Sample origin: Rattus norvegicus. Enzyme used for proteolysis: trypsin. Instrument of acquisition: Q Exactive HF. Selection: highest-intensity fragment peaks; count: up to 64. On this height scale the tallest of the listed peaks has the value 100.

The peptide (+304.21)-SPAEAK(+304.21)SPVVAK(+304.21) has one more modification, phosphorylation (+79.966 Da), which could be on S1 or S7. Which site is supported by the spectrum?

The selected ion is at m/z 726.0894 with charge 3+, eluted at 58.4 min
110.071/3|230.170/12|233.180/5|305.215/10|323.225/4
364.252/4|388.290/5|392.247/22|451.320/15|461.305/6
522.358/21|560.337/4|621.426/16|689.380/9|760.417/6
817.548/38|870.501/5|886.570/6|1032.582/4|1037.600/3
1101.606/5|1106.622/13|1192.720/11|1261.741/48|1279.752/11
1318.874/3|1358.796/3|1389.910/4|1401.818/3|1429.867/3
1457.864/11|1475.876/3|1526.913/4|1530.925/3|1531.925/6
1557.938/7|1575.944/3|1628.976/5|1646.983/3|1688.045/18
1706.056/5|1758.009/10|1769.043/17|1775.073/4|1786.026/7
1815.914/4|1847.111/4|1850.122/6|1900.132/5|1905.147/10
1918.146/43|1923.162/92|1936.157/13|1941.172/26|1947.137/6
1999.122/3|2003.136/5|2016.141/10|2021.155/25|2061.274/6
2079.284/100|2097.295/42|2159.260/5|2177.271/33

Supporting ion data: b1 at 392.247, b4 at 689.380 and b6 at 1192.720. Fit: S7, not S1. S7 bears the modification, and the peptide is (+304.21)-SPAEAK(+304.21)S(+79.97)PVVAK(+304.21).

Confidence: firm, 99%
What each peak is: y1 (451.320); y2 (522.358); y3 (621.426); y5 (817.548); b1 (392.247); b3 (560.337); b4 (689.380); b5 (760.417); b6 (1192.720); y6-98 (886.570); y7-98 (1318.874); y8-98 (1389.910); b7-98 (1261.741); b8-98 (1358.796); b9-98 (1457.864); a1 (364.252); a2 (461.305); tag ion (305.215)